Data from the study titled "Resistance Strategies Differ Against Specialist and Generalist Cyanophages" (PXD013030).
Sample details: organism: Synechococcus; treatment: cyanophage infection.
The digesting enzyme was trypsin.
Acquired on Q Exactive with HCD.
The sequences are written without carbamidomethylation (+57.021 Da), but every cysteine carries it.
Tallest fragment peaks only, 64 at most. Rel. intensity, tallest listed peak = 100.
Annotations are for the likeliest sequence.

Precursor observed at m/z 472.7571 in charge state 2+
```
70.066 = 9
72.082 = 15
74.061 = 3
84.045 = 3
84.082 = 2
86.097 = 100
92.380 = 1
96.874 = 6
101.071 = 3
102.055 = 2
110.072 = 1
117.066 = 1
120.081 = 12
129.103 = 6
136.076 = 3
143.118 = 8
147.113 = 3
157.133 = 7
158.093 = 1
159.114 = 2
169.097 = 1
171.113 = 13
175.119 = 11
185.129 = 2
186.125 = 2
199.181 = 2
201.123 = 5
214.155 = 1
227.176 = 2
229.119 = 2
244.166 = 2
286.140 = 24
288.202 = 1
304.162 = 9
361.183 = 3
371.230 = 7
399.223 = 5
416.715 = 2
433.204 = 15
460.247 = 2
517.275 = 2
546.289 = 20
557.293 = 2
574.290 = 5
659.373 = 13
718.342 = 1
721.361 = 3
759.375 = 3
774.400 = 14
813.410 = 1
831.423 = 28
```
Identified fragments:
86.097: Imm-L/I
831.423: y7
286.140: b3
546.289: y4
433.204: y3
774.400: y6
171.113: b2
659.373: y5
175.119: y1
304.162: y2
143.118: a2
371.230: a4
201.123: int DL-CO
399.223: b4
84.045: Imm-E-H2O
102.055: Imm-E
199.181: int LI-CO
229.119: int DL
227.176: int LI
158.093: y1-NH3
813.410: y7-H2O
Top hit: LGDLIEER
Reliability: secure
PTMs: none | Precursor mass error: +2.3 ppm | Cleavages seen: 7 of 7 | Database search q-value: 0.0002 | Measured neutral mass: 943.500 Da